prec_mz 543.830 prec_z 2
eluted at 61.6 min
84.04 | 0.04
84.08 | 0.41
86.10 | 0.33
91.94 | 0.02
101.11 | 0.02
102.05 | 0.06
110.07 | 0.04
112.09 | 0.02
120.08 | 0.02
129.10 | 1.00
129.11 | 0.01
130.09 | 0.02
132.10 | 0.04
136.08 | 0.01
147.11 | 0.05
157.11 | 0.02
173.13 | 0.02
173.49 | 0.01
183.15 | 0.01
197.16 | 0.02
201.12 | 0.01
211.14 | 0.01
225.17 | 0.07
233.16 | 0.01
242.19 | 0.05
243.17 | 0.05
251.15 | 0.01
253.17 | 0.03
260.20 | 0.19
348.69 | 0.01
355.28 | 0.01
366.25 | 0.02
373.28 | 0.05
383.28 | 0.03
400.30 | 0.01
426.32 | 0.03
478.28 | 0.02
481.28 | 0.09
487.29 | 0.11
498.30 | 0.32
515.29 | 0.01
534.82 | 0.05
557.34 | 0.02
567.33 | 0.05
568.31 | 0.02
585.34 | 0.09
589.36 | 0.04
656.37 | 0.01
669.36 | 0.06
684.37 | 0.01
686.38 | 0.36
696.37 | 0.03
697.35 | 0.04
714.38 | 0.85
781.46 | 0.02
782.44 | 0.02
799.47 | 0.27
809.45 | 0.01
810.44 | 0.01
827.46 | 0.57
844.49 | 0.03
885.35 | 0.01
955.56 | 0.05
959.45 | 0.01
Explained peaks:
| m/z | ion |
|---|---|
| 84.04 | E-H2O immonium |
| 84.08 | K-NH3 immonium |
| 86.10 | L/I immonium |
| 101.11 | K immonium |
| 102.05 | E immonium |
| 112.09 | R-NH3 immonium |
| 132.10 | y1 |
| 242.19 | y2-H2O |
| 243.17 | y2-NH3 |
| 253.17 | b2-NH3 |
| 260.20 | y2 |
| 348.69 | b6-H2O^2 |
| 355.28 | a3 |
| 366.25 | b3-NH3 |
| 373.28 | y3 |
| 383.28 | b3 |
| 478.28 | b8^2 |
| 481.28 | b4-NH3 |
| 498.30 | b4 |
| 534.82 | prec-H2O^2 |
| 557.34 | a5 |
| 567.33 | b5-H2O |
| 568.31 | b5-NH3 |
| 585.34 | b5 |
| 589.36 | y5 |
| 686.38 | a6 |
| 696.37 | b6-H2O |
| 697.35 | b6-NH3 |
| 714.38 | b6 |
| 799.47 | a7 |
| 809.45 | b7-H2O |
| 810.44 | b7-NH3 |
| 827.46 | b7 |
| 955.56 | b8 |
Peptide call: RLLDSEIKI
Confidence: 0.99
Chemical formula: C48H87N13O15; Monoisotopic mass: 1085.6445 Da; Share of listed intensity explained: 71%; Source protein: 26S proteasome regulatory subunit 6A (PSMC3, P17980); Residues: 46-54; Organism: Homo sapiens; Order taken from the database: R1-L3

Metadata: Source species: Homo sapiens. Recorded for this sample: run type: fraction series; strain: SK-N-MC expressing HLA-A*02:01; material: cells; health: Ewing sarcoma; treatment: interferon gamma; dose: 100 IU/mL; time: 24 h; extract: HLA class I peptides (bb7.2 immunoprecipitation); fraction: 3. The peptides went into the measurement without being digested by a protease. MS instrument: Orbitrap Fusion | fragmentation: HCD.